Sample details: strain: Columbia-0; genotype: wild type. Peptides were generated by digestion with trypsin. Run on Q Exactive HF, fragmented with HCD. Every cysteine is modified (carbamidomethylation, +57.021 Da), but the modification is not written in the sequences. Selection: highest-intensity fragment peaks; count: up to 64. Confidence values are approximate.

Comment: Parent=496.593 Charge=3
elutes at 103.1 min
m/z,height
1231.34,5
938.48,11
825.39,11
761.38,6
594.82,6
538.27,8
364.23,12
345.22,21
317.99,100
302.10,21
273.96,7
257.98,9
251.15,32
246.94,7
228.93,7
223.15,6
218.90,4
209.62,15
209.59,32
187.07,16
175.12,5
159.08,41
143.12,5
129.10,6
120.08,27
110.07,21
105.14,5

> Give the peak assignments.
175.12 -> y1, 345.22 -> y3, 825.39 -> y7, 938.48 -> y8, 538.27 -> y9^2, 594.82 -> y10^2, 187.07 -> b2, 159.08 -> a2, 364.23 -> int. ILH, 110.07 -> imm H, 120.08 -> imm F

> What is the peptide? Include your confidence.
DAILHLGEFM[Oxidation]GLR
Estimated probability: 0.99

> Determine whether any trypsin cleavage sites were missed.
There are none.

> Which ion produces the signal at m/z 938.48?
Peak at m/z 938.48, assigned y8: the last 8 residues (LGEFMGLR), charge 1+.